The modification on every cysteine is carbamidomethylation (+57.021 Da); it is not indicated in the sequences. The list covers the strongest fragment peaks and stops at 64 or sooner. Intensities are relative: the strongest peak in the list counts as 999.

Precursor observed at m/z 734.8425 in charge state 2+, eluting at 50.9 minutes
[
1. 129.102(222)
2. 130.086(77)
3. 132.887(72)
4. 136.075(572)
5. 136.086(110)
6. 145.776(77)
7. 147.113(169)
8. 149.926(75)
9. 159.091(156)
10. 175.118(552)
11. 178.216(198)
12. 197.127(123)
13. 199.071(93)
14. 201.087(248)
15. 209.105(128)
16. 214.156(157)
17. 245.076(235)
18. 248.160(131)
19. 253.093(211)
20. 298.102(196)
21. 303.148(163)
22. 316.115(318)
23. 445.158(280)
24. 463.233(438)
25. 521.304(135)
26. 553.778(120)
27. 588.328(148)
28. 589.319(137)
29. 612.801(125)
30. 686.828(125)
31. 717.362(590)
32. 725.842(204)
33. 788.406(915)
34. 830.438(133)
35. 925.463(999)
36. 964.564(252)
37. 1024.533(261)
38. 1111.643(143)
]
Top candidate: EDAEVHAENWLR
Est. probability: 0.99
Could also be: -
Theoretical neutral mass: 1467.6743 Da
Precursor error: -2.6 ppm
Matched intensity: 62%
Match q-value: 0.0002
From protein: Matrix metalloproteinase-15 (MMP15, P51511)
Location: 47-58
Precursor neutral mass: 1467.670 Da
Explained peaks:
ion	m/z
imm(W)	159.091
y1	175.118
int(AE)	201.087
int(HA)	209.105
b2	245.076
b3-H2O	298.102
b3	316.115
b4	445.158
y7^2	463.233
y4	588.328
y10^2	612.801
y5	717.362
precursor-H2O^2	725.842
y6	788.406
y7	925.463
y8	1024.533

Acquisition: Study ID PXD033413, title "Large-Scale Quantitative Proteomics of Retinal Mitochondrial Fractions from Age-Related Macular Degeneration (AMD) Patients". Organism: Homo sapiens. Conditions of this sample: material: retinal pigment epithelium, organelle-enriched fraction; clinical group: no AMD (Minnesota Grading System stage 1). Protease: trypsin. These spectra were measured on Orbitrap Fusion Lumos.